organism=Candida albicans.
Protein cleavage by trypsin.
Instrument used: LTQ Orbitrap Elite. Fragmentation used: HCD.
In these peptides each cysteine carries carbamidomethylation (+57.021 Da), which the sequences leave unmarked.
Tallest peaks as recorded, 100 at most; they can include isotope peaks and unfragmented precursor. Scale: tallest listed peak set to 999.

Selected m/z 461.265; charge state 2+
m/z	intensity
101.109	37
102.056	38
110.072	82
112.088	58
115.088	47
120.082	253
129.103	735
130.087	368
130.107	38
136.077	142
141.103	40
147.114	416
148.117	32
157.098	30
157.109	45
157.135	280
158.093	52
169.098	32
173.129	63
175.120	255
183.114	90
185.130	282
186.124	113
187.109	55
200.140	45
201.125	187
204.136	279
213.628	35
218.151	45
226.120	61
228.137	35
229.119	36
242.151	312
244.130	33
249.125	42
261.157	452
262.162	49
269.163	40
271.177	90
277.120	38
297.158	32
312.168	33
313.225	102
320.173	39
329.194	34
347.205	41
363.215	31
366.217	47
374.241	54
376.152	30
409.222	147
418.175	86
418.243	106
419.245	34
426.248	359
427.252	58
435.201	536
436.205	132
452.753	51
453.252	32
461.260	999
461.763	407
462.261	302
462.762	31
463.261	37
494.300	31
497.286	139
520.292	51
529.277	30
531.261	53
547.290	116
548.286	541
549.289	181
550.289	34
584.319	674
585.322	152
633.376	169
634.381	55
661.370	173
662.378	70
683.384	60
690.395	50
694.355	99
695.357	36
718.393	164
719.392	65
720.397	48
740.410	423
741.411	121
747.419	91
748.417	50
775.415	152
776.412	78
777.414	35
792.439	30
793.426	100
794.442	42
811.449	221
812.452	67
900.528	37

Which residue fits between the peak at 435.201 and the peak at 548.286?
It works out to 113.085, which fits leucine or isoleucine (L/I) (residue mass 113.084).

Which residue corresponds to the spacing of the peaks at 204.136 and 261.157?
Observed difference: 57.021. Matching residue: glycine (G). Residue mass: 57.021.

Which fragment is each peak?
immonium K 101.109; immonium R-NH3 112.088; y1-H2O 129.103; y1-NH3 130.087; y1-H2O isotope 130.107; immonium Y 136.077; y1 147.114; y1 isotope 148.117; y2-H2O 186.124; y2-NH3 187.109; y2 204.136; internal-IGG 228.137; y3-NH3 244.130; y3 261.157; y3 isotope 262.162; b2 320.173; y4 374.241; b3-NH3 418.175; b3 435.201; b3 isotope 436.205; precursor-NH3++ 452.753; precursor-NH3++ isotope 453.252; a4 520.292; b4-NH3 531.261; b4 548.286; b4 isotope 549.289; b4 2nd isotope 550.289; a5 633.376; a5 isotope 634.381; b5 661.370; b5 isotope 662.378; a6 690.395; b6 718.393; b6 isotope 719.392; b6 2nd isotope 720.397; a7 747.419; a7 isotope 748.417; b7 775.415; b7 isotope 776.412; b7 2nd isotope 777.414

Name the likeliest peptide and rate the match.
#1 RYDLIGGK (99%)
Further peaks fit a co-eluting peptide: EVFEAATR, 2+, precursor 461.74. Ions: y1 175.120; b2 229.119; y3 347.205; y4 418.243; y5 547.290; y6 694.355; y7 793.426